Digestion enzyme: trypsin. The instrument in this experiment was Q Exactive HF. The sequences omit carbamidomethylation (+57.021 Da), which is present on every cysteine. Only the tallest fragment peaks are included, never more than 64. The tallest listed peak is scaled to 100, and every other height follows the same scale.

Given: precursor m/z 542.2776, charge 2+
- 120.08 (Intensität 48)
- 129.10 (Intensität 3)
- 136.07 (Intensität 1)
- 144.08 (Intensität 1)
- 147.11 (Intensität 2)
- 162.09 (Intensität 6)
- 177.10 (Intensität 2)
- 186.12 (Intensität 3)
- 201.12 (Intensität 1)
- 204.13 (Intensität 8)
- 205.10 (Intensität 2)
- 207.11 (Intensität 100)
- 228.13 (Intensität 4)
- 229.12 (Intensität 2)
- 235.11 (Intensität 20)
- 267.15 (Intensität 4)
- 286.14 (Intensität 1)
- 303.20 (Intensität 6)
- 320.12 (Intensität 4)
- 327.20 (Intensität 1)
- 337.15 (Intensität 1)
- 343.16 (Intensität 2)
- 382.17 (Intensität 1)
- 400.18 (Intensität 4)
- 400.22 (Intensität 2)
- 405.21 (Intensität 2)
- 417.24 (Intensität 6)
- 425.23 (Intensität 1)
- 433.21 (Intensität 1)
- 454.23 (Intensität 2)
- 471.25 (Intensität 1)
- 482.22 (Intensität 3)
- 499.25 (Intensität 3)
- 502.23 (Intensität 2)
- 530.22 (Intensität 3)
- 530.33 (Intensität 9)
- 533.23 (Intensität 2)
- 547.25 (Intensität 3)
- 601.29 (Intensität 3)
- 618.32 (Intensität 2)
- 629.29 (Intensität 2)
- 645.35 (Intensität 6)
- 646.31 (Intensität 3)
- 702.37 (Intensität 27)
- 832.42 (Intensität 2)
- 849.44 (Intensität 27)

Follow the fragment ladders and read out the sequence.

In neutral form, the 2+ precursor at m/z 542.2776 has a mass of 1082.541 Da.

y fragments, read from the C-terminus, starting with one water and one proton (19.018):
y1 147.11: +128.09 = K
y2 204.13: +57.02 = G
y3 303.20: +99.07 = V
y4 417.24: +114.04 = N
y5 530.33: +113.09 = L/I
y6 645.35: +115.02 = D
y7 702.37: +57.02 = G
y8 849.44: +147.07 = F
Taking the last y ion from MH+ leaves 234.11 = possibly A + Y, or F + S, or H + P (order not shown)

Start at 1.007 (a proton) and follow the b series from the N-terminus:
b2 235.11: +234.10 = possibly A + Y, or F + S, or H + P (order not shown)
b3 382.17: +147.06 = F

Sequence with mass gaps: [234.10 Da]FGDLNVGK. I and L are not distinguished.

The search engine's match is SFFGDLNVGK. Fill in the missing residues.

Gap 234.10 -> SF (234.100)
Calculated mass 1082.540 Da; observed 1082.541 Da.

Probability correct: 0.99
Ion assignments: {"imm(F)": 120.08, "y1-18": 129.10, "y1": 147.11, "int. FG-28": 177.10, "y2-18": 186.12, "int. DL-28": 201.12, "y2": 204.13, "int. FG": 205.10, "a2": 207.11, "int. LN": 228.13, "int. DL": 229.12, "b2": 235.11, "int. GDL": 286.14, "y3": 303.20, "int. FGD": 320.12, "int. LNV": 327.20, "int. DLN": 343.16, "b3": 382.17, "int. GDLN": 400.18, "y4-17": 400.22, "y4": 417.24, "y8^2+": 425.23, "int. FGDL": 433.21, "y5": 530.33, "y6": 645.35, "y7": 702.37, "y8-17": 832.42, "y8": 849.44}